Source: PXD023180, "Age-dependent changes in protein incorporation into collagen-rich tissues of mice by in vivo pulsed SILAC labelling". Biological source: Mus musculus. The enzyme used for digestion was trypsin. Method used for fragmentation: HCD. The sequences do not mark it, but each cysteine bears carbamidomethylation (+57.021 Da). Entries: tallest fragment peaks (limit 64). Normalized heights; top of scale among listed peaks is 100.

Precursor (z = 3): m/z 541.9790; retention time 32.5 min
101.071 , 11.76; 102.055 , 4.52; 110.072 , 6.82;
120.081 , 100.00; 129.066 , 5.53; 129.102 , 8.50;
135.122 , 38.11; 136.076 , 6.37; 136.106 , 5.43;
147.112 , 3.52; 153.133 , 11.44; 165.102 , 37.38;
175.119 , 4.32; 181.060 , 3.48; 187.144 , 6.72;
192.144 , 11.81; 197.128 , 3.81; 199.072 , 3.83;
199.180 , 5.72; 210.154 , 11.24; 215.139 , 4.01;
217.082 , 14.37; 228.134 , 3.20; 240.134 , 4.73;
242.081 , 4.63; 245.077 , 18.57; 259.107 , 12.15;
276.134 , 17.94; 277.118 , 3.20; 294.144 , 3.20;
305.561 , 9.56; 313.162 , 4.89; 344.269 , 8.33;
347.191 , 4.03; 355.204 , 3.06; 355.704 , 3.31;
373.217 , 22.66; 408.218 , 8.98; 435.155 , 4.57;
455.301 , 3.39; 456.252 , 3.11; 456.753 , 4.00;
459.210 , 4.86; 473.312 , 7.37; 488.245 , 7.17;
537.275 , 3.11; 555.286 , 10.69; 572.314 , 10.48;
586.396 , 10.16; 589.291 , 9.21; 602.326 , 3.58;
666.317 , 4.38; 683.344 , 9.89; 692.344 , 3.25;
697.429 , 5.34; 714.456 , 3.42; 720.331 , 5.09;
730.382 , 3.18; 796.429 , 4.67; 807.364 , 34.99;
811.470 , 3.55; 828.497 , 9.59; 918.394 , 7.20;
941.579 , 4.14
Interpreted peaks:
153.133,y_1 +K[Label:13C(6)]
344.269,y_3 +GK[Label:13C(6)]
473.312,y_4 +E
586.396,y_5 +L
714.456,y_6 +Q
828.497,y_7 +N
941.579,y_8 +L
192.144,b_2 +K[Label:13C(6)]G
408.218,b_4 +TD
555.286,b_5 +F
683.344,b_6 +Q
796.429,b_7 +L
135.122,y_1-H2O
136.106,y_1-NH3
455.301,y_4-H2O
697.429,y_6-NH3
811.470,y_7-NH3
175.119,b_2-NH3
537.275,b_5-H2O
666.317,b_6-NH3
101.071,imm(Q)
102.055,imm(E)
120.081,imm(F)
Sequence: K[Label:13C(6)]GTDFQLNQLEGK[Label:13C(6)]K[Label:13C(6)] (99%)
Theoretical neutral mass: 1622.9126 Da; Measured neutral mass: 1622.915 Da; Residues the ladder does not order: K1-G2, T3-D4, G12-K13